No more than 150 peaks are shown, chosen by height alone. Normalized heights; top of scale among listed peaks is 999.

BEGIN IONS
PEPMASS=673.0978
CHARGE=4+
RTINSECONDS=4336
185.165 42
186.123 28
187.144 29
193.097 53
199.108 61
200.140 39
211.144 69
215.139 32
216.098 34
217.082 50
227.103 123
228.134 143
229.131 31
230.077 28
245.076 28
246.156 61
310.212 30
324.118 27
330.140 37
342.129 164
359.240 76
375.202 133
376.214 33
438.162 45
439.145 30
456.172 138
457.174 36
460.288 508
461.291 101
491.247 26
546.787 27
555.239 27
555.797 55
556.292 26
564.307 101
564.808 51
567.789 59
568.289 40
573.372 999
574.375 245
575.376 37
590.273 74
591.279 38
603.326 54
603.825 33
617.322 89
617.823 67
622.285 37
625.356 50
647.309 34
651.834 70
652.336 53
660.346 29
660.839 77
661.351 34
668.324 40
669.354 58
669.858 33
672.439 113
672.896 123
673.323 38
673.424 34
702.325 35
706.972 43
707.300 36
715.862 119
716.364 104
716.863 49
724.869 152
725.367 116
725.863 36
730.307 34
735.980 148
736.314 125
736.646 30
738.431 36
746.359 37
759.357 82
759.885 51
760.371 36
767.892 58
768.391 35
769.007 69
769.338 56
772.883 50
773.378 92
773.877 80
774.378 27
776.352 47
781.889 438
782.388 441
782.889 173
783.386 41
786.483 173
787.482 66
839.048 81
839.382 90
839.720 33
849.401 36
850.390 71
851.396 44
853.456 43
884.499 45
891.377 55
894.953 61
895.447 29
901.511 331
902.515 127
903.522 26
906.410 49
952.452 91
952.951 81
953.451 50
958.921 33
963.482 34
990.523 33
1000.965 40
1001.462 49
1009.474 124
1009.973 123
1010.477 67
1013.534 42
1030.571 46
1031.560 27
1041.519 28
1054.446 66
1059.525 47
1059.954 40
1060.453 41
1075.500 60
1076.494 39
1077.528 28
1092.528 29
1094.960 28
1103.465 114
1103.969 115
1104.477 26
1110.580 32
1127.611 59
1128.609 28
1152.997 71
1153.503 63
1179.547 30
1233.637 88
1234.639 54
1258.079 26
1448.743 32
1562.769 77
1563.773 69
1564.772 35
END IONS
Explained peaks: y2 +AR (246.16) | y3 +L (359.24) | y4 +T (460.29) | y5 +I (573.37) | y7 +NV (786.48) | y8 +D (901.51) | y10 +PE (1127.61) | y10 2+ (564.31) | b2 +LN (228.13) | b3 +F (375.20) | b6 +IHI (738.43) | b7 +D (853.46) | b8 +H (990.52) | b10 2+ +SG (567.79) | b11 +V (1233.64) | b11 2+ (617.32) | b12 2+ +S (660.84) | b13 2+ +Q (724.87) | b14 +N (1562.77) | b14 2+ (781.89) | b17 2+ +PED (952.45) | b18 2+ +N (1009.47) | y2-NH3 (229.13) | y9-NH3 (1013.53) | y10-NH3 (1110.58) | y10-NH3 2+ (555.80) | b12-H2O 2+ (651.83) | b13-H2O 2+ (715.86) | b14-H2O 2+ (772.88) | b14-NH3 2+ (773.38) | b18-NH3 2+ (1000.97) | a2 (200.14) | int IT-CO (187.14) | int PE-CO (199.11) | int IT (215.14) | int SQ (216.10) | int ED-CO (217.08) | int PE (227.10) | int DN (230.08) | int ED (245.08) | int PED-H2O (324.12) | int SQN (330.14) | int PED (342.13) | int NPED (456.17) | int PEDNV (555.24) | int PEDNVI (668.32) | int NPED isotope (457.17) | y4 isotope (461.29) | y10 2+ isotope (564.81) | b10 2+ isotope (568.29) | y5 isotope (574.38) | y5 2nd isotope (575.38) | b11 2+ isotope (617.82) | b12-H2O 2+ isotope (652.34) | b13-H2O 2+ isotope (716.36) | b13-H2O 2+ 2nd isotope (716.86) | b13 2+ isotope (725.37) | b13 2+ 2nd isotope (725.86) | b14-NH3 2+ isotope (773.88) | b14-NH3 2+ 2nd isotope (774.38) | b14 2+ isotope (782.39) | b14 2+ 2nd isotope (782.89) | b14 2+ 3rd isotope (783.39) | y7 isotope (787.48) | y8 isotope (902.52) | y8 2nd isotope (903.52) | b17 2+ isotope (952.95) | b17 2+ 2nd isotope (953.45) | b18-NH3 2+ isotope (1001.46) | b18 2+ isotope (1009.97) | b18 2+ 2nd isotope (1010.48) | y10 isotope (1128.61) | b11 isotope (1234.64) | b14 isotope (1563.77) | b14 2nd isotope (1564.77)
Matches:
1) LNFIHIDHSGVSQNPEDNVITLAR (prob. 99%)
Mods: none | Formula: C117H185N35O38 | Precursor error: +0.0 ppm | Explained intensity: 67% | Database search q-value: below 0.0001 | Source protein: XcbB/CpsF family capsular polysaccharide biosynthesis protein (Pden_5029, A1BC45) | Position in protein: 64-87 | Protein's organism: Paracoccus denitrificans | Stretches of unproven order: L1-N2, I4-I6, S9-G10, P15-E16, A23-R24
Probably mixed in: GILGYTDEPLVSSDFNHDSHSSVFHMDQTK, charge 5, m/z 673.51; its peaks: y4 (491.25) | y5 (622.29) | b8 (849.40) | y7 (906.41) | y10 (1179.55)

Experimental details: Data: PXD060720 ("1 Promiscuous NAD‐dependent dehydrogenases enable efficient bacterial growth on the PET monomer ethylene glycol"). The sample was sourced from Paracoccus denitrificans SD1. Conditions of this sample: material: cells. The digesting enzyme was trypsin. Instrument and fragmentation method: Orbitrap Exploris 480, HCD.